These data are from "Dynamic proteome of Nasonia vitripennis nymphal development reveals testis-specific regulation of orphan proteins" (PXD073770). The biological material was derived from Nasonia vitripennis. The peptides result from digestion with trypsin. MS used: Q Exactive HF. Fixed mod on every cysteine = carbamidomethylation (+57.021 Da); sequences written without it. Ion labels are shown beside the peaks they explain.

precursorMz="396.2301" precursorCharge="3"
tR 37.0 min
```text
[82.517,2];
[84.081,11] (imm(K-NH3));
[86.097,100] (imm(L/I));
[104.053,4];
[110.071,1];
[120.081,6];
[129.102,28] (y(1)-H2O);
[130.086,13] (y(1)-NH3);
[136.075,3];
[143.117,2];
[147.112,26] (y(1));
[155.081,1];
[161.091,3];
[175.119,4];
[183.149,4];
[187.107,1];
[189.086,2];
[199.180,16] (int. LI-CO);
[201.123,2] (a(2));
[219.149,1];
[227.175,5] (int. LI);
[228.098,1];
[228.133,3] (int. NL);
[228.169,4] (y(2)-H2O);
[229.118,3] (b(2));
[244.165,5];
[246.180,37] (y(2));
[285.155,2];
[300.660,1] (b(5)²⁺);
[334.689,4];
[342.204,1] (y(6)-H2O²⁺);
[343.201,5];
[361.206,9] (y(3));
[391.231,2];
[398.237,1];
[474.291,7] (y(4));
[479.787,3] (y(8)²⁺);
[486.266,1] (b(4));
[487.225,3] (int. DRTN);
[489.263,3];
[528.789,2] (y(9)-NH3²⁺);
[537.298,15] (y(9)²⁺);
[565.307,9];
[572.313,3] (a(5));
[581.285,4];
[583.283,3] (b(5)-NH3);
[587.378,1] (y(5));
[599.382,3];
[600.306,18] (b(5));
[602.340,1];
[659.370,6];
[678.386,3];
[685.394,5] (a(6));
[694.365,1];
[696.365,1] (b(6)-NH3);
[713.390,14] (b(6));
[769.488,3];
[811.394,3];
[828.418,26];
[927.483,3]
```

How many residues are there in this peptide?
The peptide is 10 residues long.

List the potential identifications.
IDRTNLIDVK
Assignment confidence: 99%
Next best: none

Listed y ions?
y1, y2, y3, y4, y5, y8 and y9.

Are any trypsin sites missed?
The peptide has 1, after R3.